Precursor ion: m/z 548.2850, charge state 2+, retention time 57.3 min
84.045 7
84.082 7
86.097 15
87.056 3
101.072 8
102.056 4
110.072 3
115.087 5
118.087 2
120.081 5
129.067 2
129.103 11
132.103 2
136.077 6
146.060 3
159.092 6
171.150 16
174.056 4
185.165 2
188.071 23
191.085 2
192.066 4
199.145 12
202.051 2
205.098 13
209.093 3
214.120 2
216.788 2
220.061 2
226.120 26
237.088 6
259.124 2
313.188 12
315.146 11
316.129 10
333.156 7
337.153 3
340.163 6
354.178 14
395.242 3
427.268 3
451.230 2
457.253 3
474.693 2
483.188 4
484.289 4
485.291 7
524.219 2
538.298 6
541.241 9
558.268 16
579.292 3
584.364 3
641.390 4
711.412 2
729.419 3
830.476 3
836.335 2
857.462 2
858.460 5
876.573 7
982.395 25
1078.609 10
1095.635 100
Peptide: VVNPQPQQW (confident, 99%)
Modified residues: none
Elemental formula: C50H74N14O14
Monoisotopic mass: 1094.5509 Da
Explained intensity: 32%
Cleavages seen: 5 of 8
Protein: Ras-associated and pleckstrin homology domains-containing protein 1 (RAPH1, Q70E73)
Location: 1103-1111
Stretches of unproven order: P4-Q5, P6-Q7
Peak annotations: 84.045 [imm(Q-NH3)], 87.056 [imm(N)], 101.072 [imm(Q)], 159.092 [imm(W)], 171.150 [a2+], 199.145 [b2+], 205.098 [y1+], 313.188 [b3+], 315.146 [y2-H2O+], 316.129 [y2-NH3+], 333.156 [y2+], 340.163 [internal NPQ], 354.178 [internal QPQ], 451.230 [internal PQPQ], 538.298 [b5+], 541.241 [y4-NH3+], 558.268 [y4+], 579.292 [internal PQPQQ]

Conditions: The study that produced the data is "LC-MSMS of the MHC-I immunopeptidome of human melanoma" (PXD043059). The origin of the sample is Homo sapiens. Recorded for this sample: extract: MHC class I immunoprecipitated peptides. Protease: none. Acquired on orbitrap.